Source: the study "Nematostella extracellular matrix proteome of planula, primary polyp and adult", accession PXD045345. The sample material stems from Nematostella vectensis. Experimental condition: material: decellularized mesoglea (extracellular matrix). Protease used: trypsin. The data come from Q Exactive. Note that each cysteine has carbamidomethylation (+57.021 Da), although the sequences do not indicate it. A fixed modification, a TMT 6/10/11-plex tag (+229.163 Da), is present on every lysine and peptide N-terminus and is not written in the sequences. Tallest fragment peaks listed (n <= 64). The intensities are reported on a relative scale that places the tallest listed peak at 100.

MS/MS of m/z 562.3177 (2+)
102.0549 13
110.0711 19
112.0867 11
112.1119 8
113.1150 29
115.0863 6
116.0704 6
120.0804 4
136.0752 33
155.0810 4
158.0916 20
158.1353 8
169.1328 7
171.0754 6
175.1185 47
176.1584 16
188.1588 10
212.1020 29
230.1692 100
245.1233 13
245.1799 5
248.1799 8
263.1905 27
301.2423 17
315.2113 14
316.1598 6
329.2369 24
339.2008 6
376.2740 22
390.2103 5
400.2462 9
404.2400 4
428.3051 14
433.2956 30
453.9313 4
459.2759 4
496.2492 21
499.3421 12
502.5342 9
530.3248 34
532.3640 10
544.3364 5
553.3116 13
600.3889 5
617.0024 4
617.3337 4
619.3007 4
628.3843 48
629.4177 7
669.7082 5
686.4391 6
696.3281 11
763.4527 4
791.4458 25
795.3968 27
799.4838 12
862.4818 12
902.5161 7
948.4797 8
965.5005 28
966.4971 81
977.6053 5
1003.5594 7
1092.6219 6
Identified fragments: y1 (175.12), y4 (496.25), y6 (696.33), y7 (795.40), b1 (329.24), b2 (428.31), b3 (499.34), b4 (628.38), b5 (791.45), b6 (862.48), y1-NH3 (158.09), y2-NH3 (245.12), y3-NH3 (316.16), a1 (301.24), a4 (600.39), a5 (763.45), precursor-H2O++ (553.31), imm E (102.05), imm R-NH3 (112.09), imm Y (136.08), cleaved tag (230.17)
Plausible peptides:
* VVAEYASR (confidence 0.99)
Mods: only the fixed ones
Calculated monoisotopic mass: 1122.6236 Da
Error: -2.5 ppm
Explained intensity: 47%
Bond coverage: 7 of 7
Organism: Nematostella vectensis
Residues whose order the peaks leave open: none